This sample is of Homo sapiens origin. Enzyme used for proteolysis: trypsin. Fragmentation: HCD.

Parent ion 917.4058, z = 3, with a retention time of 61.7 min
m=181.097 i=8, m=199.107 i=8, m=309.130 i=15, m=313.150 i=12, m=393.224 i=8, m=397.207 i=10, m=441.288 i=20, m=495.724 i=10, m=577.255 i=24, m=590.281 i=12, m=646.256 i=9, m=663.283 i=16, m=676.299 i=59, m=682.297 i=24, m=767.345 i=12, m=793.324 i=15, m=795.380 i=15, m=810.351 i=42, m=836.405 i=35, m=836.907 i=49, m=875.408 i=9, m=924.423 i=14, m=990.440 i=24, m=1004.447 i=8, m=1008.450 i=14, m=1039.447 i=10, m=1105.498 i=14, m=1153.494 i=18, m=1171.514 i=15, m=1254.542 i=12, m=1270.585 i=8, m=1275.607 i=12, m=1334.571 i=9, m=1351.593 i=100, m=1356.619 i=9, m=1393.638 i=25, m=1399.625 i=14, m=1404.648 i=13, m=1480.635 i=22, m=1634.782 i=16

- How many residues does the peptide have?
  Residue count: 22.

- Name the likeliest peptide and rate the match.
  1) (carb)-HQPQEFPTYVEPTNDEIC(cam)EAFR [very high, 99%]

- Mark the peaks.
  int. PT-H2O = 181.097, int. PT = 199.107, b2 = 309.130, int. PTN = 313.150, y3 = 393.224, b8-H2O++ = 495.724, y9++ = 577.255, int. PTYVE = 590.281, b5-NH3 = 646.256, b5 = 663.283, y11++ = 676.299, y5 = 682.297, b6-NH3 = 793.324, y6 = 795.380, b6 = 810.351, y7 = 924.423, b8-H2O = 990.440, b8 = 1008.450, y8 = 1039.447, y9 = 1153.494, b9 = 1171.514, y10 = 1254.542, b10 = 1270.585, y11-NH3 = 1334.571, y11 = 1351.593, b11 = 1399.625, y12 = 1480.635

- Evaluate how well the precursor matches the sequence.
  Calculation gives m/z 917.4099, hence an error of -4.5 ppm.

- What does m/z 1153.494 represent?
  m/z 1153.494 is y9: the last 9 residues (NDEICEAFR), charge 1+.